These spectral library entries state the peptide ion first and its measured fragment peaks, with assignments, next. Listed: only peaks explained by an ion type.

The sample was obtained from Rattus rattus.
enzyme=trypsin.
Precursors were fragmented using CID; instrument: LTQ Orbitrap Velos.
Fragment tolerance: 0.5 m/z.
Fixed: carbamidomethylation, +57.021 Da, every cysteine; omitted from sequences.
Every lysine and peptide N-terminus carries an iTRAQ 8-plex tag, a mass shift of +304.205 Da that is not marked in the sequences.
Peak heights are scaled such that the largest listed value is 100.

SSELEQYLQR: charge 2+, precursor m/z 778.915
mz:392.4 ab:25 b1
mz:451.4 ab:25 a2
mz:562.4 ab:20 y4-NH3
mz:579.4 ab:29 y4
mz:580.4 ab:31 a3
mz:590.4 ab:21 b3-H2O
mz:608.4 ab:71 b3
mz:690.4 ab:19 y5-NH3
mz:707.5 ab:92 y5
mz:708.5 ab:33 y5 M+1
mz:721.5 ab:45 b4
mz:836.5 ab:62 y6
mz:837.5 ab:21 y6 M+1
mz:850.5 ab:67 b5
mz:851.5 ab:22 b5 M+1
mz:949.6 ab:100 y7
mz:950.6 ab:49 y7 M+1
mz:978.4 ab:63 b6
mz:1078.6 ab:27 y8
mz:1141.6 ab:39 b7
mz:1165.6 ab:78 y9
mz:1166.8 ab:43 y9 M+1
mz:1382.7 ab:20 b9
Certainty: high, 99%

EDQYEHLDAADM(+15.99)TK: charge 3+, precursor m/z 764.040
mz:451.3 ab:19 y1
mz:549.3 ab:43 b2
mz:552.3 ab:18 y2
mz:553.9 ab:76 b6++
mz:610.4 ab:24 b7++
mz:661.5 ab:13 y9++
mz:668.0 ab:100 b8++
mz:677.4 ab:11 b3
mz:699.4 ab:25 y3
mz:703.6 ab:68 b9++
mz:739.0 ab:20 b10++
mz:796.6 ab:53 b11++
mz:814.5 ab:24 y4
mz:840.5 ab:12 b4
mz:870.2 ab:13 b12++
mz:885.5 ab:20 y5
mz:886.5 ab:9 y5 M+1
mz:956.5 ab:18 y6
mz:969.5 ab:47 b5
mz:970.5 ab:21 b5 M+1
mz:1071.5 ab:30 y7
mz:1072.6 ab:15 y7 M+1
mz:1106.5 ab:11 b6
mz:1184.6 ab:9 y8
Certainty: high, 99%